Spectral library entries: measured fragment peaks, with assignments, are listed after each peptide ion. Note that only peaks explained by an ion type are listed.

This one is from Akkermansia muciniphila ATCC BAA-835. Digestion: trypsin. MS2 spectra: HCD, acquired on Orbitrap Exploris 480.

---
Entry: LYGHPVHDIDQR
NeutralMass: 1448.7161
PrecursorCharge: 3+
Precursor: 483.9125
Mz: [979.495, 303.177, 136.076, 110.071, 195.088, 249.160, 490.251, 783.374, 392.191, 668.821, 646.313, 587.291, 358.150, 531.290, 677.326, 167.093, 558.784, 175.119, 882.447, 418.205, 334.189, 446.216, 277.153, 449.217, 549.781, 112.087, 286.154, 441.725]
ab: [100, 93, 67, 55, 47, 45, 44, 31, 31, 29, 27, 25, 25, 18, 17, 17, 16, 14, 11, 7, 7, 7, 6, 6, 6, 6, 5, 5]
annotation: ["y8", "y2", "immonium Y", "immonium H", "internal GH", "a2", "y8^2", "y6", "y6^2", "y11^2", "y5", "y10^2", "internal YGH", "y4", "internal PVHDID", "internal GH-CO", "y9^2", "y1", "y7", "y3", "internal HPV", "y11^3", "b2", "internal PVHD", "y9-H2O^2", "immonium R-NH3", "y2-NH3", "y7^2"]
Probability: 99%

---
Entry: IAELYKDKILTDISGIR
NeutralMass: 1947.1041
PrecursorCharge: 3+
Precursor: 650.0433
Mz: [761.421, 136.076, 874.502, 918.519, 185.129, 660.367, 545.347, 918.017, 314.171, 157.133, 882.500, 432.260, 679.908]
ab: [100, 95, 54, 52, 45, 41, 36, 35, 33, 33, 31, 24, 19]
annotation: ["y7", "immonium Y", "y8", "y16^2 M+1", "b2", "y6", "y5", "y16^2", "b3", "a2", "y15^2", "y4", "y12^2"]
Probability: 99%

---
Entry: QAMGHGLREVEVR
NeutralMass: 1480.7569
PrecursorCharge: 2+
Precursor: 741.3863
Mz: [732.875, 732.380, 274.187, 1208.584, 175.119, 1307.643, 940.521, 502.300, 980.472, 1191.555, 1180.594, 547.807, 596.284, 1279.654, 508.198, 633.325, 641.837, 200.103, 654.334, 576.318, 1079.540, 851.422, 952.479, 1134.602, 525.217, 1077.582, 567.806, 604.794, 1265.647, 257.161, 539.292, 770.416, 613.333, 110.071, 677.359, 957.547, 595.786, 631.340]
ab: [100, 51, 44, 37, 15, 9, 5, 5, 5, 5, 4, 3, 3, 3, 2, 2, 2, 2, 2, 2, 2, 2, 2, 2, 2, 2, 2, 1, 1, 1, 1, 1, 1, 1, 1, 1, 1, 1]
annotation: ["parent-NH3^2", "parent-H2O^2", "y2", "b11", "y1", "b12", "y8-NH3", "y4", "b9", "b11-NH3", "a11", "y9^2", "b11-NH3^2", "a12", "b5-NH3", "y11-NH3^2", "y11^2", "b2", "b12^2", "y10^2", "b10", "b8", "a9", "y10-NH3", "b5", "y9-NH3", "y10-NH3^2", "b11^2", "y11-NH3", "y2-NH3", "y9-NH3^2", "y6-NH3", "y5-H2O", "immonium H", "y12^2", "y8", "b11-H2O^2", "y5"]
Probability: 99%

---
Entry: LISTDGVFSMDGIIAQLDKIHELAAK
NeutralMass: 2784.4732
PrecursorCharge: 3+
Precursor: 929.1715
Mz: [199.180, 1050.566, 1280.164, 227.175, 977.528, 1128.608, 977.030, 1237.145, 129.102, 1336.749, 1186.117, 668.375, 1449.839, 810.474, 933.511, 120.081, 247.076, 1192.613, 201.123, 1265.711, 1271.659, 402.274, 314.209, 361.135, 1024.565, 1236.634, 1100.098, 1137.656, 867.993, 909.550, 920.464, 289.188, 1041.563]
ab: [100, 74, 48, 41, 38, 34, 29, 22, 22, 21, 18, 18, 16, 15, 15, 14, 13, 12, 12, 12, 11, 11, 11, 11, 11, 10, 10, 9, 9, 9, 9, 9, 9]
annotation: ["a2", "y19^2", "y24^2", "b2", "y18^2 M+1", "y21^2", "y18^2", "y23^2 M+1", "y1-H2O", "y12", "y22^2", "y6", "y13", "y15^2", "y17^2", "immonium F", "internal MD", "b22^2", "y2-NH3", "y11", "y24-NH3^2", "y4", "b3", "internal STDG", "y9", "y23^2", "y20^2", "y10", "y16^2", "y8", "b9", "y3", "y19-H2O^2"]
Probability: 90%